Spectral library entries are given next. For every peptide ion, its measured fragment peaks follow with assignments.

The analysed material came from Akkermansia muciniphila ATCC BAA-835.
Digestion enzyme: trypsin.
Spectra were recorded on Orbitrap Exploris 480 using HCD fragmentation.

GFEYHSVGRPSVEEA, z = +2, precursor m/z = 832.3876
102.055  4 "imm. E"; 110.071  22 "imm. H"; 114.506  3; 120.081  4 "imm. F"; 129.102  8;
136.076  6 "imm. Y"; 175.119  3; 177.102  19 "a2"; 201.086  6 "y2-18"; 205.097  26 "b2";
225.099  3 "HS internal"; 241.082  2; 265.119  2; 273.134  3 "YH-28 internal"; 277.119  2 "FE internal";
301.129  9 "YH internal"; 330.128  2 "y3-18"; 334.139  24 "b3"; 358.154  3; 388.159  2 "YHS internal";
413.203  3 "PSVE internal"; 426.177  3; 430.170  3 "EYH internal"; 469.211  3 "a4"; 475.249  2;
497.202  3 "b4"; 539.767  4; 542.241  3; 543.297  3; 556.781  3;
575.286  13 "y11-18^2"; 584.291  40 "y11^2"; 589.238  3; 606.266  22 "a5"; 609.287  5 "b11^2";
612.293  2; 621.305  4; 631.293  13 "y6"; 634.261  25 "b5"; 635.257  4;
644.823  6; 648.310  2; 649.818  3 "b12-18^2"; 656.819  6 "y12-18^2"; 657.312  4 "y12-17^2";
658.822  6 "b12^2"; 665.822  19 "y12^2"; 685.834  2; 693.298  3 "a6"; 703.278  5 "b6-18";
709.350  2; 714.343  2 "b13-18^2"; 721.297  15 "b6"; 721.841  3; 723.343  21 "b13^2";
730.344  10 "y13^2"; 734.388  2; 773.864  5; 778.861  3 "b14-18^2"; 787.394  5 "y7";
787.866  23 "b14^2"; 792.361  3; 796.870  6; 802.350  8 "b7-18"; 803.365  2;
803.880  3 "y14^2"; 812.421  4; 814.386  5; 815.399  7; 820.361  8 "b7";
822.951  3; 823.384  32 "precursor-18^2"; 826.421  3; 827.070  3; 827.417  3;
844.416  45 "y8"; 877.384  2 "b8"; 898.450  2; 941.473  4; 943.485  32 "y9";
949.487  2; 955.027  2; 959.483  2; 1005.492  2 "a9"; 1012.505  5 "y10-18";
1013.495  2 "y10-17"; 1016.446  2; 1024.486  2; 1030.516  100 "y10"; 1033.485  17 "b9";
1078.527  2; 1120.602  3; 1149.570  4 "y11-18"; 1150.549  2 "y11-17"; 1167.575  51 "y11";
1316.631  4 "b12"; 1330.641  12 "y12"; 1331.627  5; 1445.685  2 "b13"; 1459.700  4
Confidence: almost certain

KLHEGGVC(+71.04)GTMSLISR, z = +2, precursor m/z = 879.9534
110.071  16 "imm. H"; 129.102  11; 139.075  2; 175.119  8 "y1"; 214.118  4 "GGV internal";
221.139  4; 224.175  4 "b2-18"; 239.114  3 "HE-28 internal"; 242.184  3 "b2"; 245.125  2 "y2-17";
249.098  3 "HE-18 internal"; 251.150  7 "LH internal"; 262.151  8 "y2"; 267.109  18 "HE internal"; 279.146  2;
310.177  2; 327.202  5; 351.250  2 "a3"; 357.197  1; 361.234  10 "b3-18";
362.228  2; 375.235  4 "y3"; 379.245  22 "b3"; 380.192  5 "LHE internal"; 408.188  6;
422.212  1; 439.216  2; 440.222  2; 441.291  2; 472.265  2;
480.218  4; 480.291  3 "a4"; 484.260  6; 488.239  2; 488.319  3 "y4";
490.279  3 "b4-18"; 491.266  3 "b4-17"; 508.288  18 "b4"; 553.305  2; 554.307  3;
565.309  5 "b5"; 570.333  2; 571.330  3; 575.356  5 "y5"; 576.352  2;
593.302  3; 622.329  4 "b6"; 667.394  2; 693.414  4; 703.385  2 "b7-18";
706.394  5 "y6"; 707.378  2; 721.399  12 "b7"; 727.870  2; 734.393  2;
741.352  2; 741.849  3; 750.360  6 "y14-18^2"; 759.363  100 "y14^2"; 771.414  3;
798.389  2; 798.911  2; 806.899  2 "y15-18^2"; 807.430  4; 815.405  3;
815.905  16 "y15^2"; 820.897  4; 827.922  7; 836.931  8; 844.437  2;
857.935  2; 862.450  4; 862.930  4; 864.462  15 "y8"; 866.936  3;
870.476  2; 870.949  17 "precursor-18^2"; 871.447  27 "precursor-17^2"; 872.432  5; 874.778  1;
895.446  5 "b8"; 967.510  16; 1038.506  29 "y9"; 1057.522  2; 1074.551  2;
1098.545  4; 1137.574  6 "y10"; 1184.553  2 "b11"; 1185.610  7; 1186.630  3;
1194.598  13 "y11"; 1226.644  1; 1233.620  2; 1251.618  60 "y12"; 1362.661  3 "y13-18";
1380.662  38 "y13"; 1382.646  7; 1384.685  3; 1497.757  3 "b14"; 1517.715  6 "y14"
Confidence: highly likely

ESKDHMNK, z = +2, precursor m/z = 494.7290
101.108  2 "imm. K"; 102.055  4 "a1"; 104.053  4 "imm. M"; 110.071  3 "imm. H"; 126.055  1;
129.102  51 "y1-18"; 130.086  7 "y1-17"; 147.113  15 "y1"; 152.058  2; 171.077  3;
175.120  2; 189.087  3 "a2"; 199.072  3 "b2-18"; 204.106  1; 209.092  3;
216.135  3 "SK internal"; 217.083  2 "b2"; 226.118  7; 243.145  2 "y2-18"; 244.129  6 "y2-17";
246.092  1 "MN internal"; 253.093  2 "DH internal"; 261.156  17 "y2"; 263.086  1; 264.092  1;
269.107  3 "HM internal"; 326.655  1; 331.159  2 "SKD internal"; 347.129  1; 366.177  1;
369.173  1; 375.171  1 "y3-17"; 378.179  3 "y6-17^2"; 381.924  2; 383.151  1 "HMN internal";
384.131  5 "DHM internal"; 386.692  9 "y6^2"; 390.160  1; 392.195  10 "y3"; 398.675  1;
401.159  2; 403.675  1; 404.163  1; 412.671  8 "b7-18^2"; 413.663  1;
421.203  3 "y7-18^2"; 421.684  7; 424.182  3; 430.208  22 "y7^2"; 442.192  12 "b4-18";
458.207  1; 459.204  3; 467.713  4; 468.207  13; 476.719  23;
477.213  22; 485.724  100 "precursor-18^2"; 498.177  2 "DHMN internal"; 511.245  2 "y4-18"; 512.232  2 "y4-17";
516.184  1; 529.254  16 "y4"; 551.257  6; 561.240  3; 569.268  2 "a5";
579.252  16 "b5-18"; 597.264  4 "b5"; 609.248  3; 616.283  1; 626.267  2 "y5-18";
627.260  3 "y5-17"; 634.296  7; 644.282  18 "y5"; 652.310  2; 682.298  2;
692.285  2; 710.292  15 "b6-18"; 728.302  6 "b6"; 754.358  1; 755.364  2;
772.374  9 "y6"; 779.325  2; 806.328  1; 807.314  5; 808.303  2;
824.335  10 "b7-18"; 825.322  11 "b7-17"; 841.351  1; 842.347  11 "b7"; 859.403  4 "y7";
860.381  3; 861.367  1
Confidence: almost certain